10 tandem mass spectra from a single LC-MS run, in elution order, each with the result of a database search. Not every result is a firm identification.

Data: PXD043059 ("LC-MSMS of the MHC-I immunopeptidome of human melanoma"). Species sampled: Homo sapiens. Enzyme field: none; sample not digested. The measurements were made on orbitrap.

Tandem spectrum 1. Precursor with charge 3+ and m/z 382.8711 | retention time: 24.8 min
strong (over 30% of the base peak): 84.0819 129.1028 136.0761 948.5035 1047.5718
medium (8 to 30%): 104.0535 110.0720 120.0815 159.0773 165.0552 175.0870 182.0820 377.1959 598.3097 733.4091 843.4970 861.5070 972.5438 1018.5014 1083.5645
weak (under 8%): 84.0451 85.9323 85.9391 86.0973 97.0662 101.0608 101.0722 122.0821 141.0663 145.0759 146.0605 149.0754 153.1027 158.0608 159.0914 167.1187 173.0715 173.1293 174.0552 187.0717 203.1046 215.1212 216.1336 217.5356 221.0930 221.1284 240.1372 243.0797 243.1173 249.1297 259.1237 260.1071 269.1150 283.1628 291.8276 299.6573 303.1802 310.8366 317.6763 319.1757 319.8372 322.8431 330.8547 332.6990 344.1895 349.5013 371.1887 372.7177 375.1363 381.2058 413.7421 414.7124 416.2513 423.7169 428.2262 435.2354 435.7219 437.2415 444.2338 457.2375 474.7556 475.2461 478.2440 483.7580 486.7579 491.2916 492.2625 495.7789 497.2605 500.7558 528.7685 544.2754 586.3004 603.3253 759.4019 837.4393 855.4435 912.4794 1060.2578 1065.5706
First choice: KMQSKKFSY
P(correct): 95%
Mods: none | Calculated mass: 1145.5903 Da | Species: Homo sapiens | Neutral mass: 1145.591 Da
What each peak is:
84.08: immonium K-NH3
136.08: immonium Y
948.50: b(8)-NH3
120.08: immonium F
182.08: y(1)
1018.50: y(8)
377.20: p-NH3³⁺
104.05: immonium M
759.40: y(6)
474.76: b(8)-NH3²⁺
84.05: immonium Q-NH3
269.12: y(2)
544.28: y(4)
344.19: QSK internal
603.33: b(5)
435.72: y(7)-NH3²⁺
101.07: immonium Q
243.12: b(2)-NH3
586.30: b(5)-NH3
444.23: y(7)²⁺

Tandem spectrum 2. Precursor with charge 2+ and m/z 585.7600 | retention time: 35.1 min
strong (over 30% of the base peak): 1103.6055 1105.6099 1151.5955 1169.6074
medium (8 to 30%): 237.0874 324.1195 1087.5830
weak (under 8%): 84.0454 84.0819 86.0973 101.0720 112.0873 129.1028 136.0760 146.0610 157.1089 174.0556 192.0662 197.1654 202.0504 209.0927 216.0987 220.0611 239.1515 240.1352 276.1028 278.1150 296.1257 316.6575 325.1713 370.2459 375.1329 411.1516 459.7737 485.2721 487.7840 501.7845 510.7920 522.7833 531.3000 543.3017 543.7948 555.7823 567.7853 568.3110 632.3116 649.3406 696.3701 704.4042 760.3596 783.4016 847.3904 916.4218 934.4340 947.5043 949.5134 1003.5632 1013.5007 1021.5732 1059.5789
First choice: unidentified
Neutral mass: 1169.505 Da

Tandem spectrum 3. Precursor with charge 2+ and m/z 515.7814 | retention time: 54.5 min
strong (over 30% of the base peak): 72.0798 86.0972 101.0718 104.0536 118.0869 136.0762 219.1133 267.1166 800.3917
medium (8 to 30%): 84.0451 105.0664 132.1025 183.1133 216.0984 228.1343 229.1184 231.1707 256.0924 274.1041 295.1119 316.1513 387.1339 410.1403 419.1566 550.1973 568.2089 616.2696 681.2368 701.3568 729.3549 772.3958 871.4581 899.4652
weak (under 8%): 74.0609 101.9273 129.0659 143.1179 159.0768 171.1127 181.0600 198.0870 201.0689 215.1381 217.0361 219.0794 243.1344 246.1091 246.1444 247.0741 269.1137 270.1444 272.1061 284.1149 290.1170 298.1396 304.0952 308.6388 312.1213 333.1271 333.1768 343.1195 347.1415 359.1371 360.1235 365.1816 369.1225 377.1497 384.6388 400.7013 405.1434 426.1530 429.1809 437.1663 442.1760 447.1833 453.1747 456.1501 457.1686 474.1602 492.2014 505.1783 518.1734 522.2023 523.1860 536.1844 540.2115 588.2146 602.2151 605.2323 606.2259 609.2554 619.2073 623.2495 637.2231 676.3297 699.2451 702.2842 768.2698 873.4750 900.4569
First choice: no reliable match
Neutral mass: 1029.548 Da

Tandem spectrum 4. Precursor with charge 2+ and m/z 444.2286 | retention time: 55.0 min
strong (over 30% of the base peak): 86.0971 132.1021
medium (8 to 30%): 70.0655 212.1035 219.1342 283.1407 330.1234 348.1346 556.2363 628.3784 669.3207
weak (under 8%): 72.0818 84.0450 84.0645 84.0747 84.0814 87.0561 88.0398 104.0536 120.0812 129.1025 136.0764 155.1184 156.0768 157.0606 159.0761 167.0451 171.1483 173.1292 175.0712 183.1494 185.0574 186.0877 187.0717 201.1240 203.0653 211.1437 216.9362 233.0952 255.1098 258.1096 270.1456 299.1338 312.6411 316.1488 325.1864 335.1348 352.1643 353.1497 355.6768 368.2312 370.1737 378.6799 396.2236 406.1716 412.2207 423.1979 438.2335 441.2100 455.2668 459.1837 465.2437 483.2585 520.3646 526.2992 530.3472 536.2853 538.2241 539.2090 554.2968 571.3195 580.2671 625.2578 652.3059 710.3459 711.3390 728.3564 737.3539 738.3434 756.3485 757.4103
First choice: LPNASADSL
P(correct): 95%
Mods: none | Calculated mass: 886.4396 Da | Species: Homo sapiens | Neutral mass: 886.443 Da
What each peak is:
86.10: immonium L/I
132.10: y(1)
219.13: y(2)
669.32: b(7)
283.14: PNA internal
70.07: immonium P
556.24: PNASAD internal
212.10: PN internal
396.22: b(4)
483.26: b(5)
465.24: b(5)-H2O
201.12: y(2)-H2O
536.29: b(6)-H2O
554.30: b(6)
370.17: PNAS internal
738.34: b(8)-H2O
183.15: a(2)
187.07: AD internal
88.04: immonium D
325.19: b(3)
211.14: b(2)
87.06: immonium N
441.21: PNASA internal
756.35: b(8)
316.15: y(3)-H2O
159.08: AS internal
186.09: NA internal
368.23: a(4)
526.30: a(6)
728.36: a(8)
175.07: DS-CO internal
203.07: DS internal
185.06: DS-H2O internal

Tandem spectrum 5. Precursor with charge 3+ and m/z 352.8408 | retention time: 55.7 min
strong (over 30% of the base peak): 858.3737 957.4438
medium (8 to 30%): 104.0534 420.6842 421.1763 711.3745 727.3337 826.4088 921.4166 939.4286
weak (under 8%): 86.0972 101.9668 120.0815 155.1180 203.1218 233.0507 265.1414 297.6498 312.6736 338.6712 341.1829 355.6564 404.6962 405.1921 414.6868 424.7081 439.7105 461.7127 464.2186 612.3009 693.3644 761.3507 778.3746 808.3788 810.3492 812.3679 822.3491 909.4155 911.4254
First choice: FTVDFSNQV
P(correct): 20%
Alternative assignments: VVASSSYNMV (10%)
Neutral mass: 1055.501 Da
What each peak is (top candidate):
939.43: b(8)
921.42: b(8)-H2O
120.08: immonium F
808.38: y(7)
911.43: a(8)
909.42: y(8)

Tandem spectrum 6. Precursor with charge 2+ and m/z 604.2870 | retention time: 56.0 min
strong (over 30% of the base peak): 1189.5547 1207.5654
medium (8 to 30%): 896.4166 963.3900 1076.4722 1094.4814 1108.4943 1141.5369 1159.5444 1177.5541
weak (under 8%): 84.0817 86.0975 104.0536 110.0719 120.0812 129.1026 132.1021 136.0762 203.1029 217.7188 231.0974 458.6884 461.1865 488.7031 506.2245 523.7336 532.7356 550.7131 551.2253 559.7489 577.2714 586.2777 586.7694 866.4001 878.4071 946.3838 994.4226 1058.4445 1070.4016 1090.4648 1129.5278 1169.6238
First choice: VPDDDYWGKI
P(correct): 80%
Neutral mass: 1206.559 Da
What each peak is:
1207.57: p
1108.49: y(9)
896.42: y(7)
1076.47: b(9)
86.10: immonium L/I
878.41: y(7)-H2O
994.42: y(8)-NH3
84.08: immonium K-NH3
506.22: y(8)²⁺
136.08: immonium Y
132.10: y(1)

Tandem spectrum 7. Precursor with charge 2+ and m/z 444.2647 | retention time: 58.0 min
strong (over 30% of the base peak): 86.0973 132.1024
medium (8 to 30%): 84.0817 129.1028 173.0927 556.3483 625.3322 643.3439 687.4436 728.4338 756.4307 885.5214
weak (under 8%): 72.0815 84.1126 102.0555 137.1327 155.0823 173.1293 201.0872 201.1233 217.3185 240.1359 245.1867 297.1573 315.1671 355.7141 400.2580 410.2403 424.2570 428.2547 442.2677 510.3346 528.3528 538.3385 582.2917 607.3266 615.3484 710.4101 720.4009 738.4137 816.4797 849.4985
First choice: AEKLGGSLI
P(correct): 30%
Alternative assignments: AEKVSQLL (30%); AEKVTNLL (25%)
Neutral mass: 886.515 Da
What each peak is (top candidate):
86.10: immonium L/I
132.10: y(1)
643.34: b(7)
687.44: y(7)
173.09: a(2)
625.33: b(7)-H2O
728.43: a(8)
84.08: immonium K-NH3
756.43: b(8)
201.09: b(2)
245.19: y(2)
315.17: LGGS internal
738.41: b(8)-H2O
102.06: immonium E
442.27: b(4)
428.25: y(5)-H2O
424.26: b(4)-H2O
173.13: SL-CO internal
816.48: y(8)
201.12: SL internal
615.35: a(7)

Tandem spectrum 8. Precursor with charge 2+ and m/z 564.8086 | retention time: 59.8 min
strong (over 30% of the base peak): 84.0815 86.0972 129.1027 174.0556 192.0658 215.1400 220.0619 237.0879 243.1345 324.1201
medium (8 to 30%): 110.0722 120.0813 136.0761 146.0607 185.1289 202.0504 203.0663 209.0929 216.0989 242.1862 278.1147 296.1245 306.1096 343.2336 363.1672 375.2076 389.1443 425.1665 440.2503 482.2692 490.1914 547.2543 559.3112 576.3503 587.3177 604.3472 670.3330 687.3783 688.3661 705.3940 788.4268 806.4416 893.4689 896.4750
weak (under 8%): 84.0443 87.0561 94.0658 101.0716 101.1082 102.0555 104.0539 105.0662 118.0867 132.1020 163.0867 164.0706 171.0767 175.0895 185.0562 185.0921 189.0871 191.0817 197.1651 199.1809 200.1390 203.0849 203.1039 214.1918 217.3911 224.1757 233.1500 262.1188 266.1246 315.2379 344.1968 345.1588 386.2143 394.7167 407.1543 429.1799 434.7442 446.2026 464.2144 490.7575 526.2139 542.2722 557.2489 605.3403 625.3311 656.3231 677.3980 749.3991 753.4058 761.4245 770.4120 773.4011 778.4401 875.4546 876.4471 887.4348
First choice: no reliable match
Neutral mass: 1127.603 Da

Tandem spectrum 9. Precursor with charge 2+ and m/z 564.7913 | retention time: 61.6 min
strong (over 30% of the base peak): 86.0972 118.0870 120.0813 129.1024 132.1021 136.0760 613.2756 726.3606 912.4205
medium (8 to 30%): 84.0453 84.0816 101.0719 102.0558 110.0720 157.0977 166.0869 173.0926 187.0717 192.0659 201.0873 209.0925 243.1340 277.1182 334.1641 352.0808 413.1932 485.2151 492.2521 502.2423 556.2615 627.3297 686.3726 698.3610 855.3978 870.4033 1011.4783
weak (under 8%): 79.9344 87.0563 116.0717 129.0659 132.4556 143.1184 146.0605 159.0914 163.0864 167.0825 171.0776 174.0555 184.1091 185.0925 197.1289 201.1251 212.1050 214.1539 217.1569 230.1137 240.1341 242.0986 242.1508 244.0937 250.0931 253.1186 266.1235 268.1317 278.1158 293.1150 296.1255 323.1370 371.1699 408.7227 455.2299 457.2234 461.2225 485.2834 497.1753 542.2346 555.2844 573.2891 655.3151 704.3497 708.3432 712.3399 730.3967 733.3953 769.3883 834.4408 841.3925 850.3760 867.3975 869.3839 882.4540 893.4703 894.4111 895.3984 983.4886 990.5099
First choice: AEFHQIEGVV
P(correct): 95%
Mods: none | Calculated mass: 1127.5611 Da | Species: Homo sapiens | Neutral mass: 1127.568 Da
What each peak is:
912.42: b(8)
118.09: y(1)
86.10: immonium L/I
613.28: b(5)
129.10: GV-CO internal
120.08: immonium F
726.36: b(6)
110.07: immonium H
698.36: a(6)
855.40: b(7)
102.06: immonium E
84.05: immonium E-H2O
243.13: IE internal
157.10: GV internal
485.22: b(4)
1011.48: b(9)
101.07: immonium Q
173.09: a(2)
413.19: FHQ internal
627.33: y(6)-NH3
277.12: EF internal
201.09: b(2)
187.07: EG internal
217.16: y(2)
457.22: a(4)
242.15: QI internal
542.23: EFHQ internal
895.40: b(8)-NH3
266.12: HQ internal
708.34: b(6)-H2O
894.41: b(8)-H2O
214.15: QI-CO internal

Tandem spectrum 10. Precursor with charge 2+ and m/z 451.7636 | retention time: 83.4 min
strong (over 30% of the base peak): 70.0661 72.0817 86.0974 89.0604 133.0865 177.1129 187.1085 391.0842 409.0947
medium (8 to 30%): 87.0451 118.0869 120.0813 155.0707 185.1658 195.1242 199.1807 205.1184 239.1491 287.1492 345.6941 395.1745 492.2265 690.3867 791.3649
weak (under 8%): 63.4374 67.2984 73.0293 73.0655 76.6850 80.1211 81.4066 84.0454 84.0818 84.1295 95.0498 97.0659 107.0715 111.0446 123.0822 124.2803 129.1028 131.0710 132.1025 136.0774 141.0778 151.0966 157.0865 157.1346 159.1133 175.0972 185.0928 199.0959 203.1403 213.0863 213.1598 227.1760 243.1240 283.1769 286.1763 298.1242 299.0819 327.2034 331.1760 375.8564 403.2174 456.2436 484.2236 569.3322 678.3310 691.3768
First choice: not identified
Neutral mass: 901.513 Da